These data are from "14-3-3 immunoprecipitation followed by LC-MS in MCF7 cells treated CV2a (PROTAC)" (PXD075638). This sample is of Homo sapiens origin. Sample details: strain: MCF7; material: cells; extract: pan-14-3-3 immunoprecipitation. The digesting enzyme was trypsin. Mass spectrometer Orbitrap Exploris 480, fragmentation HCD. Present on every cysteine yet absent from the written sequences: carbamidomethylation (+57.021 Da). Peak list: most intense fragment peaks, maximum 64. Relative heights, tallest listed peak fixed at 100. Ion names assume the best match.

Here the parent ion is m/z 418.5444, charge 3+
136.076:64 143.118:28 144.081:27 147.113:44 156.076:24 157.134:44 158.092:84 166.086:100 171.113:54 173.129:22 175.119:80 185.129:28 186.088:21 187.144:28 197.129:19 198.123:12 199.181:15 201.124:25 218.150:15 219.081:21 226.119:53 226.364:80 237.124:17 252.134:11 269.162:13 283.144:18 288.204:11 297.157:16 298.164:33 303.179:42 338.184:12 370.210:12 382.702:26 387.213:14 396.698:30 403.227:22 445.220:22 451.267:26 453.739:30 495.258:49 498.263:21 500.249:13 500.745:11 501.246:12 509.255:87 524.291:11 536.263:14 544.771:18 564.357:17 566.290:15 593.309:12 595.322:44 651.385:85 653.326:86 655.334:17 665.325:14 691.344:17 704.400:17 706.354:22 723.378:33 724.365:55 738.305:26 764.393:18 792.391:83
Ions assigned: 166.086 = y1, 237.124 = y2, 655.334 = b5, 792.391 = b6, 396.698 = b6(2+), 445.220 = b7(2+), 509.255 = b8(2+), 544.771 = b9(2+), 500.249 = b8-H2O(2+), 500.745 = b8-NH3(2+), 536.263 = b9-NH3(2+), 764.393 = a6, 297.157 = internal PQA, 501.246 = b8-NH3(2+) M+1
Rank 1: TWRPNHPQAF (near certain, 98%)
Modified residues: none | Formula: C58H80N18O14 | Calculated monoisotopic mass: 1252.6101 Da | Precursor mass error: +1.0 ppm | Matched intensity: 22% | Bonds covered: 5 of 9 | Protein: Thyroid transcription factor 1-associated protein 26 (CCDC59, Q9P031) | Position in protein: 36-45 | Measured neutral mass: 1252.611 Da | Specificity: one end was not made by the enzyme